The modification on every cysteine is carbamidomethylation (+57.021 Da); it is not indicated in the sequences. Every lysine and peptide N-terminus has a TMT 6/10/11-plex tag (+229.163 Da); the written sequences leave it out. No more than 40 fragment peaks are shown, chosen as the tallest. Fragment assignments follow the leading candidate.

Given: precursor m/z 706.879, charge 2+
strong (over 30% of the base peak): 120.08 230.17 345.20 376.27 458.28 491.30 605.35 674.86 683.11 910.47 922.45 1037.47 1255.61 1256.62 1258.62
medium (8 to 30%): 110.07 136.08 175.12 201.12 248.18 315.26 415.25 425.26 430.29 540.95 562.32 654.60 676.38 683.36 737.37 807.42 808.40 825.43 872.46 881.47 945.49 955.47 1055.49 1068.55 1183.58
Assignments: [(230.17, "cleaved tag"), (376.27, "y1"), (345.20, "b1"), (120.08, "immonium F"), (458.28, "b2"), (922.45, "b6"), (1037.47, "b7"), (605.35, "b3"), (491.30, "y2"), (808.40, "y5"), (676.38, "b4"), (955.47, "y6"), (1068.55, "y7"), (430.29, "a2"), (807.42, "b5"), (737.37, "y4")]
Best candidate: DIFAMDDK [near certain]
Modified residues: only the fixed ones
Explained intensity: 50%
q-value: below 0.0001
From protein: Succinate--CoA ligase [ADP-forming] subunit beta, mitochondrial (SUCLG2, A0ABI7W6B3)
Position in protein: 272-279

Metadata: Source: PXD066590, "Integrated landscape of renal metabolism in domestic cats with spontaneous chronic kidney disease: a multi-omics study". The specimen is from Felis catus. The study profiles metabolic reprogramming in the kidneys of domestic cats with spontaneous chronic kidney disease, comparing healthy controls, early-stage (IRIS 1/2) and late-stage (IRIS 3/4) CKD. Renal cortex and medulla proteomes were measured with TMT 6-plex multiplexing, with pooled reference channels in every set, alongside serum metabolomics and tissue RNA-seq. The sample: material: kidney cortex. Peptides were generated by digestion with trypsin. Instrument for these spectra: Orbitrap Fusion Lumos.